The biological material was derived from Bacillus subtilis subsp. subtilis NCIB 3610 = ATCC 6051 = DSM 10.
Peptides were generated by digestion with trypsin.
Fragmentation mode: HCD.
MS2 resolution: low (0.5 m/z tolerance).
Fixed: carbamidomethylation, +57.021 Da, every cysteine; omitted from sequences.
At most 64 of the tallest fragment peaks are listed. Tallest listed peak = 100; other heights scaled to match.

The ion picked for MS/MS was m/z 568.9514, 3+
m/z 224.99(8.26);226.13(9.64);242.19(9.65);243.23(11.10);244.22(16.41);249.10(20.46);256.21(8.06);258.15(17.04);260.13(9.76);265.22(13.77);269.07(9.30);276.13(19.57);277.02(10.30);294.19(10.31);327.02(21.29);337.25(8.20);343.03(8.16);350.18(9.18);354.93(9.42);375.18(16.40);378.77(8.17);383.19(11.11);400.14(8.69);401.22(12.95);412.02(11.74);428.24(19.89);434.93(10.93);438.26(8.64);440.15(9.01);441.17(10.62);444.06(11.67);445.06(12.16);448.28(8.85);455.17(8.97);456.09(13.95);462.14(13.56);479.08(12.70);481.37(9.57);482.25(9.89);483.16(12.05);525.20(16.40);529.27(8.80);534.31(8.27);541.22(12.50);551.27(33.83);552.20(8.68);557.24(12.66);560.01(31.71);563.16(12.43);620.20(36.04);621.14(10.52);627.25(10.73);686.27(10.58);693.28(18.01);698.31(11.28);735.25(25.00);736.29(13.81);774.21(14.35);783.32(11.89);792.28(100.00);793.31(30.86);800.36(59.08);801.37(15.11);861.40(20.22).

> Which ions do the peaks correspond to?
y2 +EK = 276.13 | y3 +V = 375.18 | y4 +S = 462.14 | y6 +GT = 620.20 | y7 +D = 735.25 | y8 +G = 792.28 | b6 = 557.24 | b7 +E = 686.27 | b8 +N = 800.36 | b3-H2O = 269.07 | b4-H2O = 383.19 | b5-H2O = 440.15 | b5-NH3 = 441.17 | a6 = 529.27 | y6+i = 621.14 | y7+i = 736.29 | y8+i = 793.31 | b8+i = 801.37

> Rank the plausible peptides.
GKTNGVENIGDGTSVEK
ID confidence: confident, 99%
Could also be: none found